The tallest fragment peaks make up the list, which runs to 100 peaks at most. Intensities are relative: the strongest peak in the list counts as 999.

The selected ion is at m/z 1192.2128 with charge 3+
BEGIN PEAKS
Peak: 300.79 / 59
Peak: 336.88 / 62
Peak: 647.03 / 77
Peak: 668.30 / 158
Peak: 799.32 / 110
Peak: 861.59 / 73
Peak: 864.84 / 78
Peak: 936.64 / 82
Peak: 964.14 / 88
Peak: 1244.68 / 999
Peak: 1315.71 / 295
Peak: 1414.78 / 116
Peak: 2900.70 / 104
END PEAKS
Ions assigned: y12 = 1244.68, y13 = 1315.71, b7 = 668.30, y14 = 1414.78, b16++ = 799.32, b17++ = 864.84
Possible peptides:
  TADHTAAPTADGDDEEMMATEVAPSSVVELTDLGK | 60%
Precursor neutral mass: 3573.617 Da

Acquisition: The sample was obtained from Mus musculus. Experimental condition: strain: EL4; tumor type: T cell lymphoma; extract: membrane-enriched fraction. Digestion enzyme: trypsin. Instrument = Q Exactive; fragmentation = HCD.